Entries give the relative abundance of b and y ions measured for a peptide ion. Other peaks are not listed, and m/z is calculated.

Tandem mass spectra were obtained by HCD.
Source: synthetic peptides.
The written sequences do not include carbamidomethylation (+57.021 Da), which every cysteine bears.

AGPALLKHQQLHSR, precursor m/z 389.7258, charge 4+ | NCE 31
129.066 269 b2
175.119 153 y1
200.109 77 y3++
226.119 181 b3
256.651 25 y4++
262.151 314 y2
297.156 18 b4
302.495 154 y7+++
382.888 97 y9+++
384.709 69 y6++
399.210 460 y3
420.583 218 y10+++
444.262 320 y11+++
453.239 999 y7++
458.772 18 b9++
476.613 196 y12+++
495.620 25 y13+++
512.294 273 y4
517.286 444 y8++
573.828 634 y9++
630.370 431 y10++
640.353 388 y5
665.889 511 y11++
768.411 535 y6
905.470 546 y7
1033.565 92 y8
1146.649 18 y9

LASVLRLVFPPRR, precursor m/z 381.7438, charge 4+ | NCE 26
175.119 15 y1
185.128 35 b2
214.640 1 y3++
263.166 35 y4++
272.160 2 b3
331.220 1 y2
336.701 12 y5++
347.554 2 y8+++
371.229 1 b4
385.249 13 y9+++
386.235 3 y6++
418.272 27 y10+++
428.273 23 y3
442.777 9 y7++
447.282 768 y11+++
450.619 3 b12+++
470.961 999 y12+++
520.827 2 y8++
525.326 27 y4
577.369 8 y9++
626.904 6 y10++
640.414 7 b6
670.420 5 y11++
672.394 4 y5
675.424 1 b12++

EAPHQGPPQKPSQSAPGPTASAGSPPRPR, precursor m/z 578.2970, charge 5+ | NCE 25
175.119 14 y1
383.720 29 y7++
398.551 282 y12+++
419.238 45 y8++
449.909 999 y14+++
462.754 176 y9++
473.588 27 y15+++
490.576 26 b14+++
498.273 150 y10++
514.255 17 b15+++
548.797 111 y11++
563.257 15 b5
597.323 211 y12++
620.279 27 b6
625.834 263 y13++
627.815 17 b12++
674.360 952 y14++
691.844 23 b13++
724.382 31 y22+++
735.360 106 b14++
770.879 347 b15++
847.916 94 b17++

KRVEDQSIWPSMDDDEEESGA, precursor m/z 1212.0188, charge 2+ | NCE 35
147.076 65 y2
234.108 64 y3
285.203 62 b2
513.314 61 b4
628.341 490 b5
756.400 104 b6
843.432 252 b7
956.516 526 b8
1142.595 999 b9
1239.648 40 b10
1281.442 115 y12
1326.680 37 b11

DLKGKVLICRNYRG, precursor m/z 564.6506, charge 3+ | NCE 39
229.118 50 b2
395.204 19 y3
413.193 13 y6++
469.735 35 y7++
509.247 35 y4
526.277 83 y8++
542.330 20 b5
575.811 183 y9++
639.859 176 y10++
668.369 999 y11++
732.417 323 y12++

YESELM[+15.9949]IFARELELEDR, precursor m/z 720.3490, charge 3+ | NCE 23
175.119 14 y1
290.146 16 y2
293.113 396 b2
380.145 35 b3
419.188 17 y3
509.188 21 b4
530.275 24 y8++
532.273 35 y4
565.794 37 y9++
622.272 14 b5
628.803 16 b10++
639.328 63 y10++
661.315 62 y5
693.324 58 b11++
695.870 42 y11++
749.866 35 b12++
769.388 85 y12++
774.399 16 y6
814.387 23 b13++
825.930 120 y13++
870.929 8 b14++
882.391 11 b7
890.451 85 y14++
903.442 9 y7
933.967 999 y15++
998.488 97 y16++
1029.460 9 b8

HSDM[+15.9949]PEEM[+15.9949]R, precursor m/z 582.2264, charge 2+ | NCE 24
175.119 74 y1
225.098 999 b2
322.154 374 y2
340.125 442 b3
451.197 168 y3
487.161 357 b4
513.697 165 y8++
677.292 575 y5
713.256 125 b6
824.328 525 y6
842.299 430 b7
939.355 771 y7
1026.387 715 y8

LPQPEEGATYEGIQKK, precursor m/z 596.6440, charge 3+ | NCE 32
147.113 80 y1
211.144 76 b2
275.208 99 y2
287.190 34 y5++
339.203 75 b3
351.711 13 y6++
403.266 82 y3
433.243 106 y7++
483.766 74 y8++
516.350 43 y4
519.285 11 y9++
547.796 34 y10++
565.298 31 b5
573.372 344 y5
612.317 62 y11++
676.838 56 y12++
694.341 36 b6
702.414 316 y6
725.365 999 y13++
751.362 75 b7
789.394 16 y14++
822.399 117 b8
837.920 36 y15++
865.478 214 y7
923.447 105 b9
966.525 158 y8
1037.563 29 y9
1086.510 12 b10
1094.584 72 y10
1223.627 75 y11
1352.669 29 y12
1449.722 46 y13

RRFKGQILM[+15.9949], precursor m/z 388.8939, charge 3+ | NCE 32
157.108 21 b2++
166.053 999 y1
230.643 4 b3++
279.137 144 y2
294.690 23 b4++
313.210 15 b2
323.201 78 b5++
387.230 963 b6++
443.772 906 b7++
460.278 21 b3
500.314 431 b8++
588.373 3 b4
645.394 12 b5
773.453 42 b6
886.537 17 b7

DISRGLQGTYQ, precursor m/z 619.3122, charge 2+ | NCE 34
147.076 999 y1
229.118 85 b2
310.140 571 y2
316.150 7 b3
321.682 6 b6++
385.711 17 b7++
411.187 11 y3
414.222 20 b8++
464.746 21 b9++
468.209 25 y4
472.251 75 b4
529.273 37 b5
596.267 14 y5
642.357 191 b6
770.416 356 b7
827.437 152 b8
922.474 17 y8
928.485 404 b9
1009.506 148 y9
1091.548 213 b10

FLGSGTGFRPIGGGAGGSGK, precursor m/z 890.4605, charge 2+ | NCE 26
147.113 86 y1
204.134 161 y2
261.160 107 b2
291.166 127 y3
318.181 46 b3
348.188 96 y4
405.209 224 y5
405.213 224 b4
462.235 26 b5
476.246 60 y6
533.268 57 y7
590.289 54 y8
609.323 46 y14++
647.311 315 y9
659.847 60 y15++
688.357 149 y16++
688.359 149 b15++
731.873 129 y17++
760.384 999 y18++
760.395 999 y10
767.372 41 b8
788.897 39 b18++
816.926 223 y19++
817.408 212 b19++
857.448 291 y11
923.473 249 b9
1013.549 90 y12
1133.610 230 b11
1160.617 45 y13
1190.632 57 b12
1217.639 154 y14
1247.653 46 b13
1304.675 31 b14
1318.686 47 y15
1375.708 225 y16
1375.712 225 b15
1432.733 72 b16
1489.755 58 b17
1519.761 149 y18
1576.787 105 b18
1633.808 53 b19

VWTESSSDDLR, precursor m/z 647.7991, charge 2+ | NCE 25
175.119 18 y1
286.155 538 b2
288.203 155 y2
387.203 91 b3
403.230 26 y3
454.701 2 y8++
505.225 36 y9++
516.245 23 b4
518.257 19 y4
598.265 112 y10++
603.277 12 b5
605.289 68 y5
690.309 4 b6
692.321 131 y6
779.353 275 y7
892.368 4 b8
908.396 230 y8
1007.395 10 b9
1009.443 999 y9
1195.523 28 y10